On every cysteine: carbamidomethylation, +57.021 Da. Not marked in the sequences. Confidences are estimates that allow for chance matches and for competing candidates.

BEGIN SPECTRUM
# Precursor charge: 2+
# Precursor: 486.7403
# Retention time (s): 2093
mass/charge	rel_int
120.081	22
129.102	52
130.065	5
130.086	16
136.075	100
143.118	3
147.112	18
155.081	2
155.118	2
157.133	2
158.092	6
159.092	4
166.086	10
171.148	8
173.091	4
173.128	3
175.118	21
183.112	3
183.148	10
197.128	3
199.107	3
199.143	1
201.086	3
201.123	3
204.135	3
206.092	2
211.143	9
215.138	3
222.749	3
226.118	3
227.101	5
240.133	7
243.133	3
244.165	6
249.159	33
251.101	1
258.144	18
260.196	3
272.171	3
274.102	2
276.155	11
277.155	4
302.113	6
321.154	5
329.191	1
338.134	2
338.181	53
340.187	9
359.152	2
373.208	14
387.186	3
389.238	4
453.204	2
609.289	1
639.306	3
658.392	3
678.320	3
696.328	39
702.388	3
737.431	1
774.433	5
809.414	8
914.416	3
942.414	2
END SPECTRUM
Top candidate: YLGSVDYR, firm, 99%
PTMs: none
Molecular formula: C44H65N11O14
Calculated mass: 971.4712 Da
Precursor error: -5.3 ppm
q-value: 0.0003
Source protein: Phosphofurin acidic cluster sorting protein 2 (Pacs2, Q3V3Q7)
Position in protein: 568-575
Organism: Mus musculus
Observed mass: 971.466 Da
Annotation:
175.12,y1
338.18,y2
453.20,y3
639.31,y5
696.33,y6
809.41,y7
277.16,b2
158.09,y1-NH3
321.15,y2-NH3
678.32,y6-H2O
249.16,a2
240.13,int(LGS-H2O)
258.14,int(LGS)
359.15,int(GSVD)
136.08,imm Y

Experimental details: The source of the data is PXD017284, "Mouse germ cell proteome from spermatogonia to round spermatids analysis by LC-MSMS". The sample analysed here came from Mus musculus. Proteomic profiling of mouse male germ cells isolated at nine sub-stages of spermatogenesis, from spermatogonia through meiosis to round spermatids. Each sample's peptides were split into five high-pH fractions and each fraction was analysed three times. Sample conditions: material: male germ cells; fraction: fraction 2. Digestion protease: trypsin. Acquisition details: instrument Q Exactive HF, fragmentation HCD.